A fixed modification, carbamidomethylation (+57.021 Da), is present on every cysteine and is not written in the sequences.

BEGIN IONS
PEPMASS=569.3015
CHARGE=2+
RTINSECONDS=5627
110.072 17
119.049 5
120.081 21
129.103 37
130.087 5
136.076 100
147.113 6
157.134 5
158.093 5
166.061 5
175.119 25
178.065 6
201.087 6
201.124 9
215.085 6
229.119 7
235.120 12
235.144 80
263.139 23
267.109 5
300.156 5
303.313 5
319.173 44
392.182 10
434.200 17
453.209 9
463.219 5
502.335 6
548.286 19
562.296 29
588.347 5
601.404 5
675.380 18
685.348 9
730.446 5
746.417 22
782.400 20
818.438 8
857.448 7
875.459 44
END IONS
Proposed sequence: YVEAIKDSGR
Assignment confidence: 99%
Mods: none
Calculated monoisotopic mass: 1136.5826 Da
Precursor error: +5.1 ppm
Share of listed intensity explained: 67%
Cleavages seen: 7 of 9
Species: Bos taurus
Measured neutral mass: 1136.588 Da
Assigned peaks:
m/z 175.12: y1
m/z 319.17: y3
m/z 434.20: y4
m/z 562.30: y5
m/z 675.38: y6
m/z 746.42: y7
m/z 875.46: y8
m/z 263.14: b2
m/z 392.18: b3
m/z 463.22: b4
m/z 158.09: y1-17
m/z 857.45: y8-18
m/z 235.14: a2
m/z 201.09: internal EA
m/z 201.12: internal VE-28
m/z 229.12: internal VE
m/z 300.16: internal VEA
m/z 136.08: imm(Y)

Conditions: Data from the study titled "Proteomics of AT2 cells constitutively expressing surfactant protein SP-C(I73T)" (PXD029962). The specimen is from Mus musculus. Sample conditions: strain: C57BL/6J; material: isolated lung alveolar type 2 cells; genotype: Sftpc I73T knock-in (I73T/CreERT). Protease used: trypsin. Instrument: Q Exactive HF (fragmentation by HCD).